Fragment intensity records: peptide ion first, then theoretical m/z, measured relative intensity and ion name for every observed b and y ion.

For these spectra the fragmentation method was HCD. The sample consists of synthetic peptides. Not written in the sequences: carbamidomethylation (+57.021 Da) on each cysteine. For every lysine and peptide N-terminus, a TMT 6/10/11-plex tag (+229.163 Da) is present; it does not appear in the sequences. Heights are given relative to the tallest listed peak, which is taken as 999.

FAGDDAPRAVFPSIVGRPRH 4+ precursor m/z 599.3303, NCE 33
1. 553.990 : 999 y15 3+
2. 735.351 : 909 b5
3. 156.077 : 739 y1
4. 620.324 : 589 b4
5. 688.862 : 390 b11 2+
6. 747.081 : 330 b19 3+
7. 780.904 : 310 b13 2+
8. 615.327 : 200 b10 2+
9. 583.333 : 180 y10 2+
10. 632.867 : 180 y11 2+
11. 668.386 : 160 y12 2+
12. 837.446 : 140 b14 2+
13. 806.388 : 100 b6
14. 377.239 : 90 b1
15. 673.361 : 80 y19 3+
16. 409.231 : 60 y3
17. 448.276 : 60 b2
18. 509.799 : 50 y9 2+
19. 530.311 : 50 y14 3+
20. 505.297 : 40 b3

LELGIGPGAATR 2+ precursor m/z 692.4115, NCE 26
1. 472.297 : 999 b2
2. 912.526 : 829 y10
3. 343.254 : 809 b1
4. 1041.569 : 799 y11
5. 629.337 : 789 y7
6. 755.486 : 759 b5
7. 799.442 : 759 y9
8. 585.381 : 629 b3
9. 812.508 : 569 b6
10. 175.119 : 509 y1
11. 642.402 : 420 b4
12. 1037.619 : 270 b9
13. 572.315 : 260 y6
14. 742.421 : 240 y8
15. 1108.656 : 190 b10
16. 966.582 : 80 b8
17. 347.204 : 40 y3

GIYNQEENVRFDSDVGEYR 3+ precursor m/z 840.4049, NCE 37
1. 338.182 : 999 y2
2. 623.315 : 869 y5
3. 175.119 : 839 y1
4. 400.276 : 659 b2
5. 287.192 : 609 b1
6. 563.339 : 460 b3
7. 677.382 : 400 b4
8. 825.374 : 320 y7
9. 805.441 : 210 b5
10. 934.483 : 170 b6
11. 948.950 : 170 b14 2+
12. 1087.469 : 140 y9
13. 524.246 : 130 y4
14. 940.401 : 130 y8
15. 847.920 : 80 b12 2+
16. 1063.526 : 80 b7
17. 1177.569 : 80 b8
18. 738.342 : 40 y6
19. 1091.516 : 40 b17 2+
20. 716.873 : 30 b10 2+
21. 891.436 : 30 b13 2+
22. 1276.637 : 30 b9
23. 467.225 : 20 y3
24. 728.844 : 20 y12 2+
25. 793.366 : 20 y13 2+

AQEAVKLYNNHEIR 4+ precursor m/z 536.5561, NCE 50
1. 175.119 : 999 y1
2. 558.308 : 959 b3
3. 429.266 : 799 b2
4. 288.203 : 779 y2
5. 301.207 : 719 b1
6. 629.346 : 559 b4
7. 543.340 : 450 b6 2+
8. 417.246 : 350 y3
9. 277.656 : 190 y4 2+
10. 554.305 : 190 y4
11. 728.414 : 160 b5
12. 668.347 : 130 y5
13. 599.882 : 40 b7 2+
14. 782.390 : 30 y6
15. 681.413 : 20 b8 2+
16. 945.454 : 20 y7

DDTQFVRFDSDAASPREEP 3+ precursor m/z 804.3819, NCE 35
1. 778.365 : 999 b11 2+
2. 856.416 : 639 y8
3. 677.335 : 569 b9 2+
4. 460.224 : 370 b2
5. 689.330 : 310 b4
6. 1058.475 : 310 y10
7. 892.918 : 300 b14 2+
8. 836.399 : 280 b5
9. 976.461 : 280 y17 2+
10. 849.402 : 180 b13 2+
11. 813.883 : 140 b12 2+
12. 935.467 : 120 b6
13. 1033.974 : 120 y18 2+
14. 116.071 : 110 y1
15. 345.197 : 110 b1
16. 546.288 : 100 b7 2+
17. 627.310 : 100 y5
18. 785.379 : 80 y7
19. 561.272 : 70 b3
20. 714.342 : 70 y6
21. 971.443 : 70 y9
22. 1173.502 : 70 y11
23. 1320.570 : 70 y12
24. 720.852 : 40 b10 2+

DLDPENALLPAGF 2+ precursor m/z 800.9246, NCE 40
1. 573.308 : 999 b3
2. 984.484 : 230 b7
3. 391.198 : 220 y4
4. 913.446 : 190 b6
5. 799.404 : 180 b5
6. 345.197 : 140 b1
7. 166.086 : 110 y1
8. 223.108 : 90 y2
9. 458.281 : 80 b2
10. 294.145 : 70 y3
11. 1097.568 : 60 b8
12. 670.361 : 50 b4
13. 504.282 : 10 y5

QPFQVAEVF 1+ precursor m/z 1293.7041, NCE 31
1. 358.229 : 999 b1
2. 730.409 : 939 b4
3. 1029.557 : 909 b7
4. 829.477 : 659 b5
5. 900.514 : 450 b6
6. 1128.625 : 440 b8
7. 602.350 : 300 b3
8. 936.483 : 110 y8
9. 455.282 : 60 b2

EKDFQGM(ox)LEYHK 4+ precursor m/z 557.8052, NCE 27
1. 553.816 : 999 b5 2+
2. 338.703 : 899 y3 2+
3. 513.335 : 819 y2
4. 776.908 : 819 b9 2+
5. 376.276 : 699 y1
6. 655.844 : 689 b7 2+
7. 257.171 : 679 y2 2+
8. 582.327 : 539 b6 2+
9. 416.252 : 529 b3 2+
10. 676.398 : 400 y3
11. 712.386 : 340 b8 2+
12. 699.358 : 200 y9 2+
13. 858.439 : 200 b10 2+
14. 618.315 : 170 b11 3+
15. 459.766 : 70 y5 2+
16. 403.224 : 60 y4 2+
17. 805.441 : 60 y4
18. 358.739 : 50 b2 2+
19. 489.787 : 50 b4 2+
20. 561.794 : 50 y7 2+

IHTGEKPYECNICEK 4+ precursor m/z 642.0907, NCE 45
1. 665.349 : 999 y3
2. 376.276 : 779 y1
3. 562.845 : 779 b6 2+
4. 505.318 : 659 y2
5. 343.254 : 629 b1
6. 480.313 : 420 b2
7. 375.566 : 280 b6 3+
8. 767.425 : 260 b5
9. 240.660 : 180 b2 2+
10. 384.216 : 170 b5 2+
11. 757.424 : 170 b9 2+
12. 319.695 : 120 b4 2+
13. 692.903 : 110 b8 2+
14. 894.461 : 100 b11 2+
15. 291.184 : 90 b3 2+
16. 581.361 : 90 b3
17. 778.433 : 90 y4
18. 407.917 : 70 b7 3+
19. 638.382 : 70 b4
20. 333.178 : 50 y3 2+
21. 462.271 : 50 b8 3+
22. 611.371 : 50 b7 2+
23. 837.440 : 30 b10 2+
24. 892.476 : 30 y5
25. 1124.683 : 10 b6

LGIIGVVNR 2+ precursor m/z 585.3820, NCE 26
1. 175.119 : 999 y1
2. 343.254 : 829 b1
3. 513.360 : 679 b3
4. 544.320 : 450 y5
5. 400.276 : 320 b2
6. 289.162 : 90 y2
7. 388.230 : 80 y3
8. 487.299 : 50 y4

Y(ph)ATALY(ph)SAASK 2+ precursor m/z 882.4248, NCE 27
1. 463.308 : 999 y2
2. 376.276 : 919 y1
3. 473.200 : 769 b1
4. 829.406 : 709 b5
5. 544.237 : 599 b2
6. 645.285 : 599 b3
7. 534.345 : 569 y3
8. 692.414 : 549 y5
9. 935.444 : 519 y6
10. 1048.528 : 500 y7
11. 716.322 : 490 b4
12. 1119.565 : 390 y8
13. 1072.436 : 360 b6
14. 1301.542 : 360 b9
15. 1291.650 : 340 y10
16. 1220.613 : 330 y9
17. 605.382 : 310 y4
18. 1230.505 : 90 b8
19. 1388.574 : 60 b10

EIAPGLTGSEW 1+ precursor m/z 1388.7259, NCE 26
1. 846.399 : 999 y8
2. 543.334 : 809 b3
3. 1184.636 : 380 b10
4. 810.492 : 300 b6
5. 911.540 : 250 b7
6. 917.436 : 250 y9
7. 472.297 : 240 b2
8. 1055.593 : 130 b9
9. 359.213 : 100 b1
10. 697.408 : 90 b5
11. 968.561 : 90 b8
12. 640.387 : 40 b4
13. 1030.520 : 40 y10
14. 579.241 : 30 y5
15. 692.325 : 10 y6

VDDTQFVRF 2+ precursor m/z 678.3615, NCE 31
1. 797.430 : 999 y6
2. 559.292 : 799 b3
3. 788.399 : 539 b5
4. 595.822 : 450 b8 2+
5. 935.467 : 420 b6
6. 912.457 : 380 y7
7. 1027.484 : 330 y8
8. 444.266 : 220 b2
9. 1034.536 : 220 b7
10. 660.340 : 160 b4
11. 329.239 : 140 b1
12. 166.086 : 50 y1
13. 322.187 : 50 y2
14. 421.256 : 50 y3

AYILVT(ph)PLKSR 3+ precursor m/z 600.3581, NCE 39
1. 415.276 : 999 y5 2+
2. 577.355 : 370 b3
3. 464.271 : 250 b2
4. 690.439 : 200 b4
5. 301.207 : 150 b1
6. 175.119 : 110 y1
7. 829.546 : 60 y5
8. 619.409 : 50 y3
9. 262.151 : 40 y2
10. 310.208 : 30 y3 2+
11. 789.507 : 30 b5
12. 732.493 : 10 y4